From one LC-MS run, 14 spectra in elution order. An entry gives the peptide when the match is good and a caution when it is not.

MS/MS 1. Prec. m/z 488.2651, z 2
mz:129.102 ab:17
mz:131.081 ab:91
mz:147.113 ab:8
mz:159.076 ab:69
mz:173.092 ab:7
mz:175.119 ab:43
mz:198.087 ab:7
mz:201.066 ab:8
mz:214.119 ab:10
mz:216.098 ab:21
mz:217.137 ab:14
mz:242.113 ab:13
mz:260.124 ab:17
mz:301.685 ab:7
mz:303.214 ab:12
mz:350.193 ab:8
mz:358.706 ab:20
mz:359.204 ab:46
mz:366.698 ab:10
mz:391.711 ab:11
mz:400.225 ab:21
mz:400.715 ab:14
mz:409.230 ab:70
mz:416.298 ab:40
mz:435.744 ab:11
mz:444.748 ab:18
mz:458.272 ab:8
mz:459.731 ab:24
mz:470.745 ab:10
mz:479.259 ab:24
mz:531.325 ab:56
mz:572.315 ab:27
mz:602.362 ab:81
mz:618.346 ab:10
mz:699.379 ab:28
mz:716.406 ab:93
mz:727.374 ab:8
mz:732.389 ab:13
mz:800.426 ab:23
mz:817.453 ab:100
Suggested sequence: SATNADIKR
Assignment confidence: almost certain, 99%
Could also be: n/a
Assigned peaks: 131.081 = a2 | 159.076 = b2 | 173.092 = AT internal | 175.119 = y1 | 198.087 = TN-H2O internal | 216.098 = TN internal | 242.113 = b3-H2O | 260.124 = b3 | 301.685 = y5 2+ | 303.214 = y2 | 350.193 = y6-NH3 2+ | 358.706 = y6 2+ | 400.225 = y7-H2O 2+ | 400.715 = y7-NH3 2+ | 409.230 = y7 2+ | 416.298 = y3 | 435.744 = y8-H2O 2+ | 444.748 = y8 2+ | 479.259 = parent-H2O 2+ | 531.325 = y4 | 602.362 = y5 | 699.379 = y6-NH3 | 716.406 = y6 | 800.426 = y7-NH3 | 817.453 = y7

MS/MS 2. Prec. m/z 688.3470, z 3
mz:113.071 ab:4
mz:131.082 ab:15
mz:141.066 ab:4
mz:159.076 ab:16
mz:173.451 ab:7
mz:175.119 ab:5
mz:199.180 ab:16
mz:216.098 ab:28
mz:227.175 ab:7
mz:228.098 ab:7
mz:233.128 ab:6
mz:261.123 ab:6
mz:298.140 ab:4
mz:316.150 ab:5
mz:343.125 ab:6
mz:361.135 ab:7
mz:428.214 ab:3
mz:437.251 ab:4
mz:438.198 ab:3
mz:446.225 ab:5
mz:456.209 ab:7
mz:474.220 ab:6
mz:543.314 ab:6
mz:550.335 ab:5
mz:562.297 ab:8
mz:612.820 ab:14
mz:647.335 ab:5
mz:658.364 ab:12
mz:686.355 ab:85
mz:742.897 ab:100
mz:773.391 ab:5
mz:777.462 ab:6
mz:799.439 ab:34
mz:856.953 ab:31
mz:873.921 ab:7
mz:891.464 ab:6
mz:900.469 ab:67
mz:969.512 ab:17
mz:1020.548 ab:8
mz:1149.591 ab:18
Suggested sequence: TNVPYLDTANYEHPDLAK via the M+2 peak
Assignment confidence: about even, 55%
Could also be: n/a
Assigned peaks: 216.098 = b2 | 298.140 = b3-NH3 | 543.314 = y5 | 873.921 = y15 2+

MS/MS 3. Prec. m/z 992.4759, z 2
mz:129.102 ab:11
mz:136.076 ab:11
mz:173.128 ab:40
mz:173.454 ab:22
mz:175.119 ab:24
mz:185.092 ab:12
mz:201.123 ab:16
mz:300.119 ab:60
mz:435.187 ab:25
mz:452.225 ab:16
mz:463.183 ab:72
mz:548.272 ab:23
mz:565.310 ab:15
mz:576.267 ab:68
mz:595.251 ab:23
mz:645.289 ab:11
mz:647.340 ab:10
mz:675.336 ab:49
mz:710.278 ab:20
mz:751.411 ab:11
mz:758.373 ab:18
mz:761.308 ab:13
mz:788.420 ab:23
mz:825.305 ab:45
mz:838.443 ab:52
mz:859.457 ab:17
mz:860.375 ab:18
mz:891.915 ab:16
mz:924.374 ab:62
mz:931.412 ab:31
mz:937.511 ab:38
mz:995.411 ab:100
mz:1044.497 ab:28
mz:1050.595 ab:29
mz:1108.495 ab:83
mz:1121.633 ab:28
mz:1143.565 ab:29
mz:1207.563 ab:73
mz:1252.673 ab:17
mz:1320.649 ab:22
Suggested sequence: TVPSDYIVLAVDDSAM(+15.99)DR via the M+1 peak
Assignment confidence: almost certain, 99%
Could also be: n/a
Assigned peaks: 136.076 = immonium Y | 173.128 = a2 | 175.119 = y1 | 185.092 = PS internal | 201.123 = b2 | 300.119 = PSD internal | 463.183 = PSDY internal | 576.267 = PSDYI internal | 595.251 = y5 | 645.289 = b6-H2O | 675.336 = PSDYIV internal | 710.278 = y6 | 758.373 = b7-H2O | 761.308 = y7-CH4SO | 825.305 = y7 | 860.375 = y8-CH4SO | 891.915 = y16 2+ | 924.374 = y8 | 931.412 = y9-CH4SO | 995.411 = y9 | 1044.497 = y10-CH4SO | 1108.495 = y10 | 1143.565 = y11-CH4SO | 1207.563 = y11 | 1320.649 = y12

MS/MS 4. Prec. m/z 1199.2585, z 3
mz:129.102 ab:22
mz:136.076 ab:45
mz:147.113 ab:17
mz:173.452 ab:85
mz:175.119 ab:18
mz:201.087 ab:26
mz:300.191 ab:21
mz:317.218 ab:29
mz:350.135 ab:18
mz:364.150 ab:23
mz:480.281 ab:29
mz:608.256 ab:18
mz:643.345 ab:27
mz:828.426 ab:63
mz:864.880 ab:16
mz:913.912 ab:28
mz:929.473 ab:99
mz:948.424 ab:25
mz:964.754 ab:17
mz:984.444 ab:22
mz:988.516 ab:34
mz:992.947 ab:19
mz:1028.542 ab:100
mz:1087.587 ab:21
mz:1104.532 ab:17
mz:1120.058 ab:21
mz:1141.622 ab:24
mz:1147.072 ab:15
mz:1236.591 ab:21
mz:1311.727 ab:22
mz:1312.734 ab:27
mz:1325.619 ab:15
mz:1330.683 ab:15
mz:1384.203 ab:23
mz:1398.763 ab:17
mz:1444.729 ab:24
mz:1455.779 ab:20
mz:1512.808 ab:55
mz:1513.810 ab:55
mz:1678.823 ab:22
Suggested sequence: AEYADSNFLGK(+57.02)ASSDNVSAVGGSLGIVTGQYYGLK
Assignment confidence: less likely, 30%
Could also be: n/a
Assigned peaks: 129.102 = y1-H2O | 136.076 = immonium Y | 147.113 = y1 | 201.087 = b2 | 300.191 = y3-NH3 | 317.218 = y3 | 350.135 = YAD internal | 364.150 = b3 | 480.281 = y4 | 643.345 = y5 | 828.426 = y7 | 913.912 = b17 2+ | 929.473 = y8 | 948.424 = b18-H2O 2+ | 992.947 = b19 2+ | 1028.542 = y9 | 1141.622 = y10 | 1311.727 = y12 | 1312.734 = y12 iso1 | 1398.763 = y13 | 1455.779 = y14 | 1512.808 = y15 | 1513.810 = y15 iso1

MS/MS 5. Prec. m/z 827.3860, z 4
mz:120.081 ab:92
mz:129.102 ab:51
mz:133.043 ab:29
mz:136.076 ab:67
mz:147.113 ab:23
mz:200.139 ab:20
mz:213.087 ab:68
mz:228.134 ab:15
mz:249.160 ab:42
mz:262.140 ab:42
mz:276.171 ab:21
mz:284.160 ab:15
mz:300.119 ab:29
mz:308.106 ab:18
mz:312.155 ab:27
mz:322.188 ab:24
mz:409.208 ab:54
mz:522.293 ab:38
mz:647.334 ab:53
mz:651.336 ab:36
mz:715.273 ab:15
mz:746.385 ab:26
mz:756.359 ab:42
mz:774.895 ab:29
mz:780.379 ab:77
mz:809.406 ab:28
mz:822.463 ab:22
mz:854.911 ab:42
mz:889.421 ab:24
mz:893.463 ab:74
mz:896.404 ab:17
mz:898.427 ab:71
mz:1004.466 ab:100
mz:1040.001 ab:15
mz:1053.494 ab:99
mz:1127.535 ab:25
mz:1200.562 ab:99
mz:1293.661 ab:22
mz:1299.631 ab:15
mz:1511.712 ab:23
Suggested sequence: FKNIYRPGDTTPTGC(+57.02)SPDVFC(+57.02)LEELFDK
Assignment confidence: highly likely, 90%
Could also be: n/a
Assigned peaks: 120.081 = immonium F | 129.102 = y1-H2O | 133.043 = immonium C(cam) | 136.076 = immonium Y | 147.113 = y1 | 200.139 = NI-CO internal | 213.087 = PD internal | 228.134 = NI internal | 262.140 = y2 | 276.171 = b2 | 300.119 = SPD internal | 308.106 = FC(+57.02) internal | 312.155 = PDV internal | 409.208 = y3 | 522.293 = y4 | 647.334 = b11 2+ | 651.336 = y5 | 746.385 = b13 2+ | 756.359 = y12 2+ | 774.895 = b14 2+ | 780.379 = y6 | 822.463 = b6 | 854.911 = b15 2+ | 889.421 = b16-H2O 2+ | 893.463 = y7 | 898.427 = b16 2+ | 1004.466 = b18 2+ | 1053.494 = y8 | 1127.535 = b20 2+ | 1200.562 = y9 | 1293.661 = b11 | 1299.631 = y10 | 1511.712 = y12

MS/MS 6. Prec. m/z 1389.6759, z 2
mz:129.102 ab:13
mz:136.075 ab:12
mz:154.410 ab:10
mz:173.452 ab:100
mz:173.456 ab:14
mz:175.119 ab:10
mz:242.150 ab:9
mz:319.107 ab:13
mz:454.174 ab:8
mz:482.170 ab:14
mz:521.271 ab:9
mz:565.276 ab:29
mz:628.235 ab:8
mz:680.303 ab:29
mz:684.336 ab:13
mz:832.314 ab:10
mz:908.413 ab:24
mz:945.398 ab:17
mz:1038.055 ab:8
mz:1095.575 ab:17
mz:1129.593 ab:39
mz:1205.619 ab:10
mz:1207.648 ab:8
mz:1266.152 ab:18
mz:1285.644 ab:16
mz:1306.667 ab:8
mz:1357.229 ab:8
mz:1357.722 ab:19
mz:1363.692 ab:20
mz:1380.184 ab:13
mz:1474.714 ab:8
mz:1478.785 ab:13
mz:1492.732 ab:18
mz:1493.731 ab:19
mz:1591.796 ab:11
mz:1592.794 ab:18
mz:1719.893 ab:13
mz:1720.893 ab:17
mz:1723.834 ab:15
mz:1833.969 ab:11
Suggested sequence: MDINDDQILKVEGTALILDDSMTAR via the M+1 peak
Assignment confidence: highly likely, 90%
Could also be: n/a
Assigned peaks: 175.119 = y1 | 565.276 = y5 | 680.303 = y6 | 832.314 = b7 | 908.413 = y8 | 945.398 = b8 | 1205.619 = y11 | 1266.152 = y23 2+ | 1285.644 = b11 | 1306.667 = y12 | 1363.692 = y13 | 1380.184 = parent-H2O 2+ | 1474.714 = y14-H2O | 1492.732 = y14 | 1493.731 = y14 iso1 | 1591.796 = y15 | 1592.794 = y15 iso1 | 1719.893 = y16 | 1720.893 = y16 iso1

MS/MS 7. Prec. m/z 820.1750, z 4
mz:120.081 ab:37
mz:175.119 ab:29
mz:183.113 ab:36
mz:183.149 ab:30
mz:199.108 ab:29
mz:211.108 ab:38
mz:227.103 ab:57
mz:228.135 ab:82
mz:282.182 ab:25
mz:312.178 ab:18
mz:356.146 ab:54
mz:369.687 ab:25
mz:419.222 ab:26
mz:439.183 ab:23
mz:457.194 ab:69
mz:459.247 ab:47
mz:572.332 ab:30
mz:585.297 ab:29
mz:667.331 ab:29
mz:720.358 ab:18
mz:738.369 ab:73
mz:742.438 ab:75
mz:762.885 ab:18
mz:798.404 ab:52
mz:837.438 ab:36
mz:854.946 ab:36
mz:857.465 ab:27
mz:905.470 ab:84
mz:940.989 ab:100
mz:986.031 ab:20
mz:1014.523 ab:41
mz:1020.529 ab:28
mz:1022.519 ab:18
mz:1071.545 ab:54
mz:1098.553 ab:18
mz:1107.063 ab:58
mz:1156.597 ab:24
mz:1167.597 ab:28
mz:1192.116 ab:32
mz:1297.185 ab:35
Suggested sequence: LNPEETPIAVANFATLANDKFYDGLIFHR via the M+1 peak
Assignment confidence: almost certain, 99%
Could also be: n/a
Assigned peaks: 120.081 = immonium F | 175.119 = y1 | 199.108 = TP internal | 211.108 = b2-NH3 | 227.103 = PE internal | 228.135 = b2 | 282.182 = PIA internal | 312.178 = y2 | 356.146 = PEE internal | 457.194 = PEET internal | 459.247 = y3 | 572.332 = y4 | 667.331 = PEETPI internal | 742.438 = y6 | 762.885 = y12 2+ | 798.404 = y13 2+ | 854.946 = y14 2+ | 857.465 = y7 | 905.470 = y15 2+ | 940.989 = y16 2+ | 1014.523 = y17 2+ | 1020.529 = y8 | 1071.545 = y18 2+ | 1098.553 = y19-NH3 2+ | 1107.063 = y19 2+ | 1156.597 = y20 2+ | 1167.597 = y9 | 1192.116 = y21 2+ | 1297.185 = y23 2+

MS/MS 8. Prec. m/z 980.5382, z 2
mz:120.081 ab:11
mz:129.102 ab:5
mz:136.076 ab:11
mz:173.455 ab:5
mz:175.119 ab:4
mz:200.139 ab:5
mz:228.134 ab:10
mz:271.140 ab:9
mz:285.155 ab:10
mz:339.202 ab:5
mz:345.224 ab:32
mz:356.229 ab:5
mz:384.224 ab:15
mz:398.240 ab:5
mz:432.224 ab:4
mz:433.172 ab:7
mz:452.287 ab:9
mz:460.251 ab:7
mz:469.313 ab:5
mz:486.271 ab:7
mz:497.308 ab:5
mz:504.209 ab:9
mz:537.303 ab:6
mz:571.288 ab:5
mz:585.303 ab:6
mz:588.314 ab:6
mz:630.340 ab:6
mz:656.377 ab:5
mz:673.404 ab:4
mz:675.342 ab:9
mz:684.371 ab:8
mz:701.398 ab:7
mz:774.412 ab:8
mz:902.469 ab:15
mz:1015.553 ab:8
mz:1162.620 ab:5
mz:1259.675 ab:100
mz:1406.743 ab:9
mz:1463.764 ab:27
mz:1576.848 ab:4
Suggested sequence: IGVNLGFPFIQVNTN(+0.98)GIR
Assignment confidence: almost certain, 98%
Could also be: n/a
Assigned peaks: 120.081 = immonium F | 175.119 = y1 | 200.139 = NL-CO internal | 228.134 = NL internal | 271.140 = GVN internal | 285.155 = NLG internal | 345.224 = y3 | 356.229 = a4 | 384.224 = b4 | 432.224 = NLGF internal | 460.251 = y4 | 469.313 = a5 | 486.271 = PFIQ internal | 497.308 = b5 | 537.303 = b6-NH3 | 630.340 = y11 2+ | 673.404 = a7 | 675.342 = y6 | 684.371 = b7-NH3 | 701.398 = b7 | 774.412 = y7 | 902.469 = y8 | 1015.553 = y9 | 1162.620 = y10 | 1259.675 = y11 | 1406.743 = y12 | 1463.764 = y13 | 1576.848 = y14

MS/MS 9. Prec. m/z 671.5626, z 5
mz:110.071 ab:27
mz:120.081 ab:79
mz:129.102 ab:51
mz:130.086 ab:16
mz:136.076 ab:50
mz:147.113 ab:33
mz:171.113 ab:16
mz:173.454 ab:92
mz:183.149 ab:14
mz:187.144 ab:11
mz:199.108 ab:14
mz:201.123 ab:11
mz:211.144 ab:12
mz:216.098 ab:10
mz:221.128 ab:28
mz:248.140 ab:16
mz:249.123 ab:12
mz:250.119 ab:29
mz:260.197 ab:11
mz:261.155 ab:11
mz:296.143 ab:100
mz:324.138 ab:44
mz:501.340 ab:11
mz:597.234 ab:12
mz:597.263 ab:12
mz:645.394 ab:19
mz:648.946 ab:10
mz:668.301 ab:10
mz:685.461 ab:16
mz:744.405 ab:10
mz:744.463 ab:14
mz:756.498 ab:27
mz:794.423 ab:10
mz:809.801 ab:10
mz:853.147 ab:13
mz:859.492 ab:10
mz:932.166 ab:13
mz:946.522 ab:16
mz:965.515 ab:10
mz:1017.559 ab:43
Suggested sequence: LPTFTLDAIHDIEEDEIKHEHIAAIVAALK via the M+1 peak
Assignment confidence: highly likely, 90%
Could also be: n/a
Assigned peaks: 110.071 = immonium H | 120.081 = immonium F | 129.102 = y1-H2O | 130.086 = y1-NH3 | 147.113 = y1 | 183.149 = a2 | 211.144 = b2 | 260.197 = y2 | 501.340 = y5 | 685.461 = y7 | 756.498 = y8 | 794.423 = y21 3+ | 965.515 = y26 3+

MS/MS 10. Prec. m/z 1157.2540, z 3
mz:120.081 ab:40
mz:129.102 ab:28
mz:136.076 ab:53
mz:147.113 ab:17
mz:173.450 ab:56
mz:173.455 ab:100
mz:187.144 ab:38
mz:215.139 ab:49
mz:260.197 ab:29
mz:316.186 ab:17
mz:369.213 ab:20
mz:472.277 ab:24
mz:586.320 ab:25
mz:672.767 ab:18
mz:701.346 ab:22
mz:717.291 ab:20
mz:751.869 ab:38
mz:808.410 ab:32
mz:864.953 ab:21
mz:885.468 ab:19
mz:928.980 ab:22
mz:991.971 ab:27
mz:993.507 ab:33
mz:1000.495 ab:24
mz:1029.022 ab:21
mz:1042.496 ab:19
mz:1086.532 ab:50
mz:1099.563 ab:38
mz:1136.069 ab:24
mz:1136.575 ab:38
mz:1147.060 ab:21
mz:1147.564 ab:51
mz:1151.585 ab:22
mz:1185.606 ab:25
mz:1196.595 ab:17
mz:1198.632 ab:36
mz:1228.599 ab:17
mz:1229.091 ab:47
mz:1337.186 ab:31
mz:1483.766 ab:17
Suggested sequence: TITAFFDPQKDTHLLQEADVVVDALDNPDLK via the M+1 peak
Assignment confidence: almost certain, 99%
Could also be: n/a
Assigned peaks: 120.081 = immonium F | 129.102 = y1-H2O | 147.113 = y1 | 187.144 = a2 | 215.139 = b2 | 260.197 = y2 | 316.186 = b3 | 369.213 = b4-H2O | 472.277 = y4 | 586.320 = y5 | 701.346 = y6 | 751.869 = b13 2+ | 808.410 = b14 2+ | 864.953 = b15 2+ | 885.468 = y8 | 928.980 = b16 2+ | 993.507 = b17 2+ | 1000.495 = y9 | 1029.022 = b18 2+ | 1086.532 = b19 2+ | 1099.563 = y10 | 1136.069 = b20 2+ | 1136.575 = b20 2+ iso1 | 1151.585 = y21-H2O 2+ | 1185.606 = b21 2+ | 1198.632 = y11 | 1337.186 = y24 2+ | 1483.766 = y14

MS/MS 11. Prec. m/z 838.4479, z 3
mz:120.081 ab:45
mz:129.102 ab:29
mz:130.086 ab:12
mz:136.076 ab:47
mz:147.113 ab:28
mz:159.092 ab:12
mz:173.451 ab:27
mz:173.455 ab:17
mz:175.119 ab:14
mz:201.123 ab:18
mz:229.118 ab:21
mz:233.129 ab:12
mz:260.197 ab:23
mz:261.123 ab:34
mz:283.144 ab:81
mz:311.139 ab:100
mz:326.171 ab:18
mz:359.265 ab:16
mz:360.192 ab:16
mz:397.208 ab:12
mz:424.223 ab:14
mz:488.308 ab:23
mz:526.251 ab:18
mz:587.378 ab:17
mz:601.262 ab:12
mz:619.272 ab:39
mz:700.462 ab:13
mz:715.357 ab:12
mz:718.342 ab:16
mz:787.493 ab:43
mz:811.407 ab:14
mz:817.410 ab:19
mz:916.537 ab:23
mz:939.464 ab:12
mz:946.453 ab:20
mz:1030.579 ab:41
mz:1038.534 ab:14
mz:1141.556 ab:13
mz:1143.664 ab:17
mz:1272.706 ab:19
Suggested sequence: FYIPYVSGDVVELNESIVEVIK via the M+1 peak
Assignment confidence: almost certain, 99%
Could also be: n/a
Assigned peaks: 120.081 = immonium F | 129.102 = y1-H2O | 130.086 = y1-NH3 | 136.076 = immonium Y | 147.113 = y1 | 201.123 = SI internal | 229.118 = VE internal | 233.129 = PY-CO internal | 260.197 = y2 | 261.123 = PY internal | 283.144 = a2 | 311.139 = b2 | 359.265 = y3 | 360.192 = PYV internal | 424.223 = b3 | 488.308 = y4 | 587.378 = y5 | 619.272 = PYVSGD internal | 700.462 = y6 | 787.493 = y7 | 916.537 = y8 | 1030.579 = y9 | 1141.556 = b10 | 1143.664 = y10 | 1272.706 = y11

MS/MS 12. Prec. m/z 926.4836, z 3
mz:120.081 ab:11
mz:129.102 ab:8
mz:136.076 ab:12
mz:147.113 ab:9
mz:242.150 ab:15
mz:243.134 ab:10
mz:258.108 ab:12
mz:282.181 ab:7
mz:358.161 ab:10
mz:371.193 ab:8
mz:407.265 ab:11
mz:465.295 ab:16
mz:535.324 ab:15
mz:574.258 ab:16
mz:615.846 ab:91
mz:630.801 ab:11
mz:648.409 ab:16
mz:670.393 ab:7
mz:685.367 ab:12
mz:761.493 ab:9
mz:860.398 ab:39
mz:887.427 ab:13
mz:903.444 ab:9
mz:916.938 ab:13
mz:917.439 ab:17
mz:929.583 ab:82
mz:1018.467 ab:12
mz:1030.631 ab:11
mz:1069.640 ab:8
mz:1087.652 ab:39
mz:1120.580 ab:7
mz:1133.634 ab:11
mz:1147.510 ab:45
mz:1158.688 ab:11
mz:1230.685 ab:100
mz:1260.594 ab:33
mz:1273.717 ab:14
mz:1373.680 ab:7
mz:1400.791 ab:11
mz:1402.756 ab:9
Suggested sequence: VSHTFLSDMELIEDAGTPAILQFIK via the M+2 peak
Assignment confidence: almost certain, 99%
Could also be: n/a
Assigned peaks: 120.081 = immonium F | 129.102 = y1-H2O | 147.113 = y1 | 242.150 = LQ internal | 243.134 = EL internal | 282.181 = PAI internal | 358.161 = IED internal | 407.265 = y3 | 465.295 = y8 2+ | 535.324 = y4 | 574.258 = b10 2+ | 630.801 = b11 2+ | 648.409 = y5 | 670.393 = PAILQF internal | 685.367 = b6 | 761.493 = y6 | 887.427 = b8 | 929.583 = y8 | 1018.467 = b9 | 1030.631 = y9 | 1069.640 = y10-H2O | 1087.652 = y10 | 1147.510 = b10 | 1158.688 = y11 | 1260.594 = b11 | 1273.717 = y12 | 1373.680 = b12 | 1402.756 = y13

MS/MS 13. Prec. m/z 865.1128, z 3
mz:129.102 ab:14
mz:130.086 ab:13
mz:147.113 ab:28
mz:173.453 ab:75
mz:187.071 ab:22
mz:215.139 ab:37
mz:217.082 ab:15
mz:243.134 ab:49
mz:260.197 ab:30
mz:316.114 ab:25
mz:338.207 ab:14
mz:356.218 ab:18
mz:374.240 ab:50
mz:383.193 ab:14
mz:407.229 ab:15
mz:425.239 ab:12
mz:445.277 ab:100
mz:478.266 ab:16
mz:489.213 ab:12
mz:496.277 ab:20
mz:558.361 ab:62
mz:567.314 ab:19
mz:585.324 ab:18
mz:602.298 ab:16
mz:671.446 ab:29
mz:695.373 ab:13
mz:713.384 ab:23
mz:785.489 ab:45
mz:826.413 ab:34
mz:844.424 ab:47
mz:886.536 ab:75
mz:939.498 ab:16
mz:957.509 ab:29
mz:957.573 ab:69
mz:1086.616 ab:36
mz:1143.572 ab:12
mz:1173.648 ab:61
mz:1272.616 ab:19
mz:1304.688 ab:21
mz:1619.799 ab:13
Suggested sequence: ELLSAAQMIGEEM(+15.99)SEATNLIANIK via the M+1 peak
Assignment confidence: highly likely, 90%
Could also be: n/a
Assigned peaks: 129.102 = y1-H2O | 130.086 = y1-NH3 | 147.113 = y1 | 187.071 = GE internal | 215.139 = a2 | 217.082 = SE internal | 243.134 = b2 | 260.197 = y2 | 316.114 = GEE internal | 338.207 = b3-H2O | 356.218 = b3 | 374.240 = y3 | 425.239 = b4-H2O | 445.277 = y4 | 496.277 = b5-H2O | 558.361 = y5 | 567.314 = b6-H2O | 585.324 = b6 | 671.446 = y6 | 695.373 = b7-H2O | 713.384 = b7 | 785.489 = y7 | 826.413 = b8-H2O | 844.424 = b8 | 886.536 = y8 | 939.498 = b9-H2O | 957.509 = b9 | 957.573 = y9 | 1086.616 = y10 | 1143.572 = b11 | 1173.648 = y11 | 1272.616 = b12

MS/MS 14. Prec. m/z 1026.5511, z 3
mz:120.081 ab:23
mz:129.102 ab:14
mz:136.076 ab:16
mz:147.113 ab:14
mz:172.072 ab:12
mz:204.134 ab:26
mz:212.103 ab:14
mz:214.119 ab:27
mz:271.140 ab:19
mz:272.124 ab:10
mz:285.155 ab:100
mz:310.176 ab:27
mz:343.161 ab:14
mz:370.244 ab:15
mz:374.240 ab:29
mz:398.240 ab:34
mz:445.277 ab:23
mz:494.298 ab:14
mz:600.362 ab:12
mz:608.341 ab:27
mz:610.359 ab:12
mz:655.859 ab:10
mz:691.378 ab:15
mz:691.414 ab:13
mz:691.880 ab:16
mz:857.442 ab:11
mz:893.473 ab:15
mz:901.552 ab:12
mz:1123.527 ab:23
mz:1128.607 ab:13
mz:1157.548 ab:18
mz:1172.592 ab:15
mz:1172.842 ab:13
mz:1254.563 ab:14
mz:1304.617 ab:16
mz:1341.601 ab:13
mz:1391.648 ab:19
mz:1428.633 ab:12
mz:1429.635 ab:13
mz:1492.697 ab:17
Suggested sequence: VNALPNPPIVLAVTALTSFDNASFEAIYK via the M+2 peak
Assignment confidence: highly likely, 85%
Could also be: n/a
Assigned peaks: 120.081 = immonium F | 129.102 = y1-H2O | 136.076 = immonium Y | 147.113 = y1 | 212.103 = PN internal | 214.119 = b2 | 285.155 = b3 | 310.176 = y2 | 370.244 = a4 | 398.240 = b4 | 494.298 = y4 | 857.442 = y7 | 1157.548 = y10 | 1304.617 = y11 | 1391.648 = y12 | 1492.697 = y13

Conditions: The study covers Sulfurospirillum multivorans and Sulfurospirillum cavolei NBRC 109482. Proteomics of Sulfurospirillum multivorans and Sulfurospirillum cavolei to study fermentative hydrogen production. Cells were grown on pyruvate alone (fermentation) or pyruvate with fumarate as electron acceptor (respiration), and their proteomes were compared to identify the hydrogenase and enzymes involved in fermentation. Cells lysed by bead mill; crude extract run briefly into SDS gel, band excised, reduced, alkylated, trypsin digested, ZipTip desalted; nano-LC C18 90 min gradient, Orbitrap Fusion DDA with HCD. Recorded for this sample: material: cells; extract: crude extract, short SDS gel cleanup. Digestion protease: trypsin. Fragment spectra were generated by HCD and measured on Orbitrap Fusion.